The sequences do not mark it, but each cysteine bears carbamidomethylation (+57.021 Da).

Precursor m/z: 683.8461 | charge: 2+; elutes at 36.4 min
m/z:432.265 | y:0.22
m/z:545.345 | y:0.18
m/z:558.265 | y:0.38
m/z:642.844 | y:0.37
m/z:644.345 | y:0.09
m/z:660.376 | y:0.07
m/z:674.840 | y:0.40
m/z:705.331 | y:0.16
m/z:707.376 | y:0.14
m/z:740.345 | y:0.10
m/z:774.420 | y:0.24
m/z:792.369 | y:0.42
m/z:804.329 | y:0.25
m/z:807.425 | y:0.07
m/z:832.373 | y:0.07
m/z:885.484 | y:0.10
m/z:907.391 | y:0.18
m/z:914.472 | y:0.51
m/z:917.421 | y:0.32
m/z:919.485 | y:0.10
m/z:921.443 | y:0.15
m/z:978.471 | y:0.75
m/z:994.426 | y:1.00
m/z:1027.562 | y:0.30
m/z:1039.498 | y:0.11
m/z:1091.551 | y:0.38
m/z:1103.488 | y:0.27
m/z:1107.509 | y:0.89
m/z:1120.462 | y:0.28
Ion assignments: 432.265 y3, 545.345 y4, 660.376 y5, 674.840 parent-H2O++, 774.420 y6, 804.329 b7-H2O, 914.472 y8-CH4SO, 917.421 b8-H2O, 921.443 y7, 978.471 y8, 1027.562 y9-CH4SO, 1091.551 y9, 1103.488 b9-H2O
Interpretation: QFLGM[+15.9949]NDLWVK, high
Molecular formula: C63H95N15O17S; Calculated mass: 1365.6751 Da; Bonds covered: 7 of 10; Precursor neutral mass: 1365.678 Da

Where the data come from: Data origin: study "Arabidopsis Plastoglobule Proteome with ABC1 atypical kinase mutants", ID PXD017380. The sample originates from Arabidopsis thaliana. Experimental condition: strain: Col-0; time: 2.5 weeks growth; medium: soil, 16 hour photoperiod. The protease here was trypsin. Recorded on Q Exactive.